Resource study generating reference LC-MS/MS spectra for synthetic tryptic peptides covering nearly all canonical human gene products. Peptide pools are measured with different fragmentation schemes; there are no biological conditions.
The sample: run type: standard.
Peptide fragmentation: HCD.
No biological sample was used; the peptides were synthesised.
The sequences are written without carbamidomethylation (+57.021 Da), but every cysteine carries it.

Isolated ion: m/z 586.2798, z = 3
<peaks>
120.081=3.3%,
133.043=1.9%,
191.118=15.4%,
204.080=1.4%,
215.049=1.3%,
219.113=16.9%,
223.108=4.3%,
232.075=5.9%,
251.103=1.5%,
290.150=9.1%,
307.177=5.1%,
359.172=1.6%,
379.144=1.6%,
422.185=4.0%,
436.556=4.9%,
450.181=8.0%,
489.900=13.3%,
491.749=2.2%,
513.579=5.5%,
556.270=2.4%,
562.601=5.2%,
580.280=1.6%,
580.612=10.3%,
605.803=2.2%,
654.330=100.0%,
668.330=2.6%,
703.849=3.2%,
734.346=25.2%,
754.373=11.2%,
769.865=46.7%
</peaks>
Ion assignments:
- y8^2, 491.75
- y9^2, 556.27
- y10^2, 605.80
- y11^2, 654.33
- y12^2, 734.35
- y12^3, 489.90
- y13^2, 769.87
- y13^3, 513.58
- y14^3, 562.60
- b2, 219.11
- b3, 290.15
- b4, 450.18
- a2, 191.12
- a4, 422.19
- parent-18^3, 580.28
- internal AC-28, 204.08
- internal AC, 232.08
- internal FAC, 379.14
- imm F, 120.08
- imm C(cam), 133.04
Sequence: AFACPVESCVRSFAR, probability 90%
Theoretical neutral mass: 1755.8185 Da
Explained intensity: 86%
Residues the ladder does not order: S8-R15